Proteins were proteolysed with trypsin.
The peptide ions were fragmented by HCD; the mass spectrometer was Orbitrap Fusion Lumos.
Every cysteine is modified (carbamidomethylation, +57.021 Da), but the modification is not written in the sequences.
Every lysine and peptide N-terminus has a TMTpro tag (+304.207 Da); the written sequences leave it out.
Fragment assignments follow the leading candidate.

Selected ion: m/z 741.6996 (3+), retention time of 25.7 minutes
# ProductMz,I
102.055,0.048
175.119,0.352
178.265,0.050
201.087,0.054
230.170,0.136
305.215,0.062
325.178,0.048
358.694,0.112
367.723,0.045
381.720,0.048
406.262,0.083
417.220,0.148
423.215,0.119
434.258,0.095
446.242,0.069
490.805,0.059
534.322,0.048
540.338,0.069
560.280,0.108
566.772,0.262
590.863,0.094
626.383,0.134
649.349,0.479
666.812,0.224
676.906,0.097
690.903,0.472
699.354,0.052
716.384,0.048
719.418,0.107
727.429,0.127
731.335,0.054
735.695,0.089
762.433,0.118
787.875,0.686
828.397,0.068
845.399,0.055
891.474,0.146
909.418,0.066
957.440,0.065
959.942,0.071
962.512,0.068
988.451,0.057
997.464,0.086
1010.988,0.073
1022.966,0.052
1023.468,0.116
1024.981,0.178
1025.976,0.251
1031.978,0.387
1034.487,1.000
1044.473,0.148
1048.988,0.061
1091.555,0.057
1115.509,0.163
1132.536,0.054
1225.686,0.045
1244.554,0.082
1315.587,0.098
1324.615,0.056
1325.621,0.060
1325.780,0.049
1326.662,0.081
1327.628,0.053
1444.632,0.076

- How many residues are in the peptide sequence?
  16 residues in total.

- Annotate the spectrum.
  {"imm(E)": 102.06, "y(1)": 175.12, "int(EA)": 201.09, "tag ion": 305.22, "y(5)^2": 358.69, "b(1)": 406.26, "y(6)^2": 423.22, "b(2)": 534.32, "y(4)": 560.28, "y(9)^2": 566.77, "b(3)": 649.35, "y(11)^2": 666.81, "y(5)-17": 699.35, "y(5)": 716.38, "y(12)^2": 731.34, "prec-18^3": 735.70, "b(4)": 762.43, "y(13)^2": 787.88, "y(6)-17": 828.40, "b(5)": 891.47, "y(15)^2": 909.42, "y(7)-17": 957.44, "b(6)": 962.51, "b(15)^2": 1024.98, "y(8)-17": 1044.47, "b(7)": 1091.56, "y(9)-17": 1115.51, "y(9)": 1132.54, "y(10)-17": 1244.55, "y(11)-17": 1315.59, "y(12)-17": 1444.63}

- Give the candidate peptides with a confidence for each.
    TQDIEAEASEERQQER 99%

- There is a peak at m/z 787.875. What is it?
  Peak at m/z 787.875, assigned y(13)^2: the last 13 residues (IEAEASEERQQER), charge 2+.

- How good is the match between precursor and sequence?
  From the calculated m/z, 741.6985, an error of +1.5 ppm follows.